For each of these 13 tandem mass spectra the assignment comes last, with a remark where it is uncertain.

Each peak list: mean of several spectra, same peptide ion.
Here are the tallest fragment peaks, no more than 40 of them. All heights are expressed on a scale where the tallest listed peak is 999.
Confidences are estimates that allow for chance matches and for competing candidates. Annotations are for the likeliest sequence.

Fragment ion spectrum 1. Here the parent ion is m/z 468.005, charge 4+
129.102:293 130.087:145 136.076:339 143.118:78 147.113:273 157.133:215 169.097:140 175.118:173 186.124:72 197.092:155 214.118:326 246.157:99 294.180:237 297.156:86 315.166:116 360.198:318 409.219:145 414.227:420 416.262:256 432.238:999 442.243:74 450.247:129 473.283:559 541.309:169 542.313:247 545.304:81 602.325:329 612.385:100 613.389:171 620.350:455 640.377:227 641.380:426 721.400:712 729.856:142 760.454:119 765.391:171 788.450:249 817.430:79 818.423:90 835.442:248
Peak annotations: 136.08 imm. Y | 157.13 a2 | 175.12 y1 | 246.16 y2 | 416.26 y4 | 442.24 b11^3 | 545.30 y5 | 602.33 y6 | 729.86 y12^2 | 765.39 y7
Likeliest peptide: IAIIH[Carbamidomethyl]DKQQYGEGLAR (uncertain, 45%) or [Carbamidomethyl]-IAIIHDKQQYGEGLAR (outside chance, 25%) or IAIIHDK[Carbamidomethyl]QQYGEGLAR (outside chance, 10%) or IAIIHD[Carbamidomethyl]KQQYGEGLAR (outside chance, 5%)

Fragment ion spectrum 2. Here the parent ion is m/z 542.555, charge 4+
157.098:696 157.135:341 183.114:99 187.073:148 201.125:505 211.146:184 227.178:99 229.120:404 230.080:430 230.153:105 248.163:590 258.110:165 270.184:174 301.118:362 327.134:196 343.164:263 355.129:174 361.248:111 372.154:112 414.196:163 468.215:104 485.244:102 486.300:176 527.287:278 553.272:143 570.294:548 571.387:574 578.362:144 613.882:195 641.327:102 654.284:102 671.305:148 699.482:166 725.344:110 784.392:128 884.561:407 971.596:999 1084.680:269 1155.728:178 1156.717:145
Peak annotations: 183.11 internal IS-H2O | 187.07 internal AD | 201.13 internal IS | 211.15 internal PL | 227.18 b2 | 229.12 internal DL | 230.15 y2-H2O | 248.16 y2 | 258.11 internal AAD | 361.25 y3 | 486.30 y9^2 | 553.27 b5-H2O | 571.39 y5 | 578.36 y11^2 | 613.88 y12^2 | 699.48 y6 | 884.56 y8 | 971.60 y9 | 1084.68 y10 | 1155.73 y11 | 1156.72 y11 13C
Likeliest peptide: LLD[Carboxy]NAAADLAAISGQKPLITK (secure, 99%)

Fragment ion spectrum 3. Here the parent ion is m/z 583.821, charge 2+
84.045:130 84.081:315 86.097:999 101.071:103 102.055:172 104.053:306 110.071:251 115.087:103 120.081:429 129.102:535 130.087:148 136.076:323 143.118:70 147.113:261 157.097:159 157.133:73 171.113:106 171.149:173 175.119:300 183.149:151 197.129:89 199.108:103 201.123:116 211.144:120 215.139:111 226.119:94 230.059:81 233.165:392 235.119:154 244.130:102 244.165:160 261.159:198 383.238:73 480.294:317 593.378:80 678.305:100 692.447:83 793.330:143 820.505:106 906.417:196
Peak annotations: 84.08 imm. K-NH3 | 86.10 imm. L/I | 110.07 imm. H | 129.10 a2 | 130.09 y1-NH3 | 143.12 internal AV-CO | 147.11 y1 | 157.10 b2 | 171.11 internal AV | 183.15 internal LP-CO | 211.14 internal LP | 226.12 b3-H2O | 235.12 internal PH | 244.13 b3 | 383.24 y3 | 480.29 y4 | 593.38 y5 | 692.45 y6 | 820.51 y8
Likeliest peptide: VGSCGAVLPHVK (secure, 99%)

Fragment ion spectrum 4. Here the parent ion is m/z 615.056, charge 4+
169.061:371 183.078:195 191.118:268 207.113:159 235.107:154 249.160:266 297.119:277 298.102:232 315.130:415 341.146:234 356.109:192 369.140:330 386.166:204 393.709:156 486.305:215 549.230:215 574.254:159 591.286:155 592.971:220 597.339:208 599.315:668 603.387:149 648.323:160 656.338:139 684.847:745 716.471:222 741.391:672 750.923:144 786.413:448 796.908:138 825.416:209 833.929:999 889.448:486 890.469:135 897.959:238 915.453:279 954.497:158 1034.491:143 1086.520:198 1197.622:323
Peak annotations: 169.06 b2-NH3 | 207.11 internal AY-CO | 235.11 internal AY | 297.12 b3-H2O | 298.10 b3-NH3 | 315.13 b3 | 341.15 internal DQP | 369.14 b4-NH3 | 386.17 b4 | 486.31 y4 | 549.23 b5 | 597.34 y5-NH3 | 796.91 y14-H2O^2 | 825.42 y15-H2O^2 | 889.45 y16-H2O^2 | 915.45 y8
Likeliest peptide: ANEAYLQGQLGNPK[Carboxymethyl]GEDQPNKK (probable, 90%)

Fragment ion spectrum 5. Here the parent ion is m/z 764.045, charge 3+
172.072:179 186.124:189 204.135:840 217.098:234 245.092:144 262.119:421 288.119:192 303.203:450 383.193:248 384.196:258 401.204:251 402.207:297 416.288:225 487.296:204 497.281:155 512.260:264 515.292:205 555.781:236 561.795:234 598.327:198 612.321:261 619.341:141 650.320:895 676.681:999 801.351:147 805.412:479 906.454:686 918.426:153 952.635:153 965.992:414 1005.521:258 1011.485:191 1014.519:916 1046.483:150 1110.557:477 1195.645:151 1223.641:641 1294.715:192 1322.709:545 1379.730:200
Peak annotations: 245.09 b2-NH3 | 262.12 b2 | 619.34 y5 | 805.41 y7 | 906.45 y8 | 1005.52 y9
Likeliest peptide: FNPPK[Carboxymethyl]VEGKDDVTGEELTTR (probable, 90%)

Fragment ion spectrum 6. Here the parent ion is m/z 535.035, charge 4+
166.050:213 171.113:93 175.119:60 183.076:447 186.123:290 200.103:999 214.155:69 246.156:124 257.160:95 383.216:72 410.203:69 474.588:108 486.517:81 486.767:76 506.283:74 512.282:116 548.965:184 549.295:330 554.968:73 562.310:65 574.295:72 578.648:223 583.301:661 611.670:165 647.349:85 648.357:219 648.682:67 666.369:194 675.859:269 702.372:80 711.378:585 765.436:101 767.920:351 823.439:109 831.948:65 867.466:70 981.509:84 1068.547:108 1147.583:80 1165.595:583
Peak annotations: 175.12 y1 | 183.08 b2-NH3 | 200.10 b2 | 246.16 y2 | 257.16 internal AGK | 383.22 y3
Likeliest peptide: AQVAQIAGKPS[Carbamidomethyl]SEVSMIHAR (uncertain, 60%)

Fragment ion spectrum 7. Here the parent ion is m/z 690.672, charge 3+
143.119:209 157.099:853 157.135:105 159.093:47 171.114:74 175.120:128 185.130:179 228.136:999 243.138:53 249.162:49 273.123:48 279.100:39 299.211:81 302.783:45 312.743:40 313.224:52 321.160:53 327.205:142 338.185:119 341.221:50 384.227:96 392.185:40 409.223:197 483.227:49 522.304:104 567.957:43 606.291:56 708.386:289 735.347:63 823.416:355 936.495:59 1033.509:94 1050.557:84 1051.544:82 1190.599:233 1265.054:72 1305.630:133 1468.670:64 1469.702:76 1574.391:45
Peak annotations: 159.09 imm. W | 175.12 y1 | 228.14 internal AVG | 321.16 y2-NH3 | 338.19 y2 | 341.22 internal AVGL | 392.19 internal LYD | 409.22 y3 | 522.30 y4 | 708.39 y5 | 823.42 y6 | 936.50 y7 | 1033.51 y8-NH3 | 1050.56 y8 | 1051.54 y8 13C
Likeliest peptide: [Succinyl]-LAVGLYDGMNLDWLAYR (secure, 99%)

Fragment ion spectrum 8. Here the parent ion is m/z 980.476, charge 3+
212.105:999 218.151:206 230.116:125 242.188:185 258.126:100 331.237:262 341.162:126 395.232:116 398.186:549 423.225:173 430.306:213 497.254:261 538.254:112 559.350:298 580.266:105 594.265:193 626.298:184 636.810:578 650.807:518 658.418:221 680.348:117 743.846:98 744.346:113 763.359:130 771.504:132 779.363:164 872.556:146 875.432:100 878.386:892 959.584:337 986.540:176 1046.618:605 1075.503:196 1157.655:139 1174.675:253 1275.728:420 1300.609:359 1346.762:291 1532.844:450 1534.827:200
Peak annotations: 218.15 y2 | 331.24 y3 | 430.31 y4 | 559.35 y5 | 658.42 y6 | 744.35 internal PM[Oxidation]EIWA | 771.50 y7 | 872.56 y8 | 959.58 y9 | 1046.62 y10 | 1157.66 y11-NH3 | 1174.68 y11 | 1275.73 y12 | 1346.76 y13 | 1532.84 y14
Likeliest peptide: [Succinyl]-PGWVEHDPM[Oxidation]EIWATQSSTLVEVLAK (favoured, 80%) or [Succinyl]-PGW[Oxidation]VEHDPMEIWATQSSTLVEVLAK (outside chance, 10%)

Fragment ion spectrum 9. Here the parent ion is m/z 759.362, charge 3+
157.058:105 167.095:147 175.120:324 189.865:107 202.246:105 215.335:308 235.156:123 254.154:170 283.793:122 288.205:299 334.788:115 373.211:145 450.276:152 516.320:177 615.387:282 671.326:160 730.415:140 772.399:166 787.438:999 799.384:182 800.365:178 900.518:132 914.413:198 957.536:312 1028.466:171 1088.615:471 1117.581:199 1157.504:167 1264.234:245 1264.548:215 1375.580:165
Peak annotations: 175.12 y1 | 288.21 y2 | 516.32 y4 | 615.39 y5 | 730.42 y6 | 787.44 y7 | 900.52 y8 | 957.54 y9 | 1117.58 y10
Likeliest peptide: [Propionamide]-LHVHDENNEC[Carbamidomethyl]GIGDVVEIR (secure, 99%)

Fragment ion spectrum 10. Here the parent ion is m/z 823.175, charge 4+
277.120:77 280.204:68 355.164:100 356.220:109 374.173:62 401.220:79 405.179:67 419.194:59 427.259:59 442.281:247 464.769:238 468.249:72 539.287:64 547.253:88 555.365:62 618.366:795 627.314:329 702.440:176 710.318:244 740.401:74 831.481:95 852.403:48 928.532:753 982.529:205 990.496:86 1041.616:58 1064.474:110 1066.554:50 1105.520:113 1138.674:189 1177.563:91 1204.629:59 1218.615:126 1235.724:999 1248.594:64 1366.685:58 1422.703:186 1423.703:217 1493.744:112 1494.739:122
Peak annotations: 277.12 internal EF | 355.16 b3 | 374.17 internal PEF | 442.28 y4 | 464.77 y8^2 | 468.25 b4 | 539.29 b5 | 555.37 y5 | 618.37 y11^2 | 702.44 y6 | 831.48 y7 | 928.53 y8 | 1041.62 y9 | 1138.67 y10 | 1235.72 y11
Likeliest peptide: PQEIAC[Carbamidomethyl]IIVEPVAGNM[Oxidation]NCVPPLPEFLPGLR (probable, 85%)

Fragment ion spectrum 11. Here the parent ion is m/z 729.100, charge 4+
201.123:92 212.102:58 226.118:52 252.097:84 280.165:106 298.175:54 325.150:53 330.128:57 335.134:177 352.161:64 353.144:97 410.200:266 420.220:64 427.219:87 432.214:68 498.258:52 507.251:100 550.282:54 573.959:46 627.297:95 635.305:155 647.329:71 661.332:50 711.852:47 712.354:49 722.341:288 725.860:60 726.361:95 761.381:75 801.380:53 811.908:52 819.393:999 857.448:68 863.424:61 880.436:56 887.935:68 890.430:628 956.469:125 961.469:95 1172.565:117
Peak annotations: 201.12 internal TV | 212.10 internal NP | 252.10 b3-NH3 | 280.17 internal PTV-H2O | 298.18 internal PTV | 330.13 internal EAE | 352.16 b4-H2O | 353.14 b4-NH3 | 410.20 y9^2 | 420.22 y4 | 427.22 internal PTVE | 498.26 internal PTVEA | 507.25 y5 | 627.30 internal PTVEAE | 635.31 y7 | 722.34 y8 | 801.38 y9-H2O | 819.39 y9 | 890.43 y10 | 961.47 y11
Likeliest peptide: GNPTVEAEVHLEGGFVGM[Carbamidomethyl]AAAPSGASTGSR (outside chance, 20%) or GNPTVEAEVH[Carbamidomethyl]LEGGFVGMAAAPSGASTGSR (outside chance, 20%) or [Carbamidomethyl]-GNPTVEAEVHLEGGFVGMAAAPSGASTGSR (outside chance, 10%) or GNPTVE[Carbamidomethyl]AEVHLEGGFVGMAAAPSGASTGSR (outside chance, 5%)

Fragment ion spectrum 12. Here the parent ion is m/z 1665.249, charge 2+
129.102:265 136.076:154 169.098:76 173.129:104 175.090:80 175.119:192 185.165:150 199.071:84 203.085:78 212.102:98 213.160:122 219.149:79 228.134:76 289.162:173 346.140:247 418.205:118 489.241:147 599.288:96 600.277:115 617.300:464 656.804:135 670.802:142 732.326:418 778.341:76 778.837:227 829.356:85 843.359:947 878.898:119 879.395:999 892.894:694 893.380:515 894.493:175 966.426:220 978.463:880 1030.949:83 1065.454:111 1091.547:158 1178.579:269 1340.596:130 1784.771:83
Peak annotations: 175.12 y1 | 185.17 internal IV-CO | 213.16 internal IV | 289.16 y2 | 418.21 y3 | 489.24 y4 | 599.29 y5-H2O | 600.28 y5-NH3 | 617.30 y5 | 732.33 y6 | 879.40 y7 | 978.46 y8 | 1091.55 y9 | 1178.58 y10
Likeliest peptide: EEFGLHGGM[Oxidation]EVTDEVFESAASIVFDQAENR (probable, 85%)

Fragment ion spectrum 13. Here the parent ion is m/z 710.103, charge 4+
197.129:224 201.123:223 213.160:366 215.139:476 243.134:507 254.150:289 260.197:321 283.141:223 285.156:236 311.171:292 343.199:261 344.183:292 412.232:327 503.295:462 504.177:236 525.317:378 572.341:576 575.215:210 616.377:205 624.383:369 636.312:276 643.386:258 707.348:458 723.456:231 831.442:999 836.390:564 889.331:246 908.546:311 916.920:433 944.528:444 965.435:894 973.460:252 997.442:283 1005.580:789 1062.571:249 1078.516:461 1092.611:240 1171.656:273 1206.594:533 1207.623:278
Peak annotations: 283.14 internal PGQ | 285.16 internal GQV | 311.17 internal PVN | 412.23 y4 | 503.30 y10^2 | 504.18 b5 | 525.32 y5 | 575.22 b6 | 624.38 y6 | 723.46 y7 | 889.33 b9 | 908.55 y9 | 1005.58 y10 | 1092.61 y11
Likeliest peptide: ACEEAAEGQVVSPVNFNSPGQVVIAGHK (probable, 90%)

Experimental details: The biological material was derived from Escherichia coli. Fragmentation = HCD.